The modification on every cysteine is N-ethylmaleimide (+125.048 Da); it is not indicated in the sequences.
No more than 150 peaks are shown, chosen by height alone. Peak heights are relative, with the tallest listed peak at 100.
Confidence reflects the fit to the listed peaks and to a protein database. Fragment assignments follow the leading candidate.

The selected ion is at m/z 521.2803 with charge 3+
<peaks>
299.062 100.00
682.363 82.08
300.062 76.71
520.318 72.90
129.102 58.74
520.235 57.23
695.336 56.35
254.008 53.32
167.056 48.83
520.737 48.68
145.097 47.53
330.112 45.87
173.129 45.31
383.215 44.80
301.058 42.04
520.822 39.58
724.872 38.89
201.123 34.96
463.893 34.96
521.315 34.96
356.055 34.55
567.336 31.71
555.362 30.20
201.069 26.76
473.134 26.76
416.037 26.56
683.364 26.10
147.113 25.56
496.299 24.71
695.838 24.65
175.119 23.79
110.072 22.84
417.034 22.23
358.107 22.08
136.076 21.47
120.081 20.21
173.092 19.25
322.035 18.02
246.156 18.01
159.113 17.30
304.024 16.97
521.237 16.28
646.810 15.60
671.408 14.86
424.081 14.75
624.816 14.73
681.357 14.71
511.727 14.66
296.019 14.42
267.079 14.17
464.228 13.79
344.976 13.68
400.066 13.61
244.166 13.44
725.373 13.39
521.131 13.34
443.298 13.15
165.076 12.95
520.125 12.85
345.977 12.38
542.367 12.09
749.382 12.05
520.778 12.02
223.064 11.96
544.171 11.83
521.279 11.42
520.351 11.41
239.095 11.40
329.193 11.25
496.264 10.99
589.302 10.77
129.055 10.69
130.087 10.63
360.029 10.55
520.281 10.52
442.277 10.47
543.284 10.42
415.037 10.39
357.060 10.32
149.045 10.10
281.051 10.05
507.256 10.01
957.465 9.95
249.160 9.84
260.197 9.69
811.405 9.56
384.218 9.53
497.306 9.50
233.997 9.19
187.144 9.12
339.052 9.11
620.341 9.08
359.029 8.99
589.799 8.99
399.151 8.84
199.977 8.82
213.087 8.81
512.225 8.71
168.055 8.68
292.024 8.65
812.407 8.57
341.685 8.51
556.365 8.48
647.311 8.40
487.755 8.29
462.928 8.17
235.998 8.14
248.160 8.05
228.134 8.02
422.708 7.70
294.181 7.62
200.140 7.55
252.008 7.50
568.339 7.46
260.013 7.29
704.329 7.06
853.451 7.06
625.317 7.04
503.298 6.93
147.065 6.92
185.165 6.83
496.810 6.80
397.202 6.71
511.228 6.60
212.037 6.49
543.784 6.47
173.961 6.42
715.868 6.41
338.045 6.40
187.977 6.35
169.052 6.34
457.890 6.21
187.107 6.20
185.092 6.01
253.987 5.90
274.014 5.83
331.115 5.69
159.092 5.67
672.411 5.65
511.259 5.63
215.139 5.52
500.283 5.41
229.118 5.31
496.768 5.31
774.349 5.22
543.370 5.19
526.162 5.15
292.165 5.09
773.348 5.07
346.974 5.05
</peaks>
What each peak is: y1 +K (147.11), y2 +T (248.16), y8 (957.47), y9 2+ +K (543.28), y10 2+ +Y (624.82), y11 2+ +L (681.36), y12 2+ +S (724.87), b2 +LS (201.12), y1-H2O (129.10), y1-NH3 (130.09), y12-H2O 2+ (715.87), b5-H2O 2+ (294.18), a2 (173.13), precursor 3+ (521.28), imm(H) (110.07), imm(Y) (136.08), y9 2+ 13C (543.78), y10 2+ 13C (625.32), y12 2+ 13C (725.37)
Interpretation: LSLYKEDQSLHTK (prob. 99%)
PTMs: none; Chemical formula: C69H112N18O23; Theoretical neutral mass: 1560.8148 Da; Mass error: +2.7 ppm; Explained intensity: 14%; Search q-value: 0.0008; Source protein: Signal recognition particle subunit SRP68 (Srp68, Q9VSS2); Protein positions: 529-541; Protein's organism: Drosophila melanogaster

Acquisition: The sample originates from Drosophila melanogaster. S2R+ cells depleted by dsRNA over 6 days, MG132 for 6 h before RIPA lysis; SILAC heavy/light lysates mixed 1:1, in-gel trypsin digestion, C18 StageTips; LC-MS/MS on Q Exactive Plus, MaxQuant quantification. Experimental condition: strain: S2R+; material: cells; genotype: control knockdown (lacZ dsRNA). Proteins were cut into peptides with trypsin. Instrument and fragmentation method: Q Exactive Plus, HCD.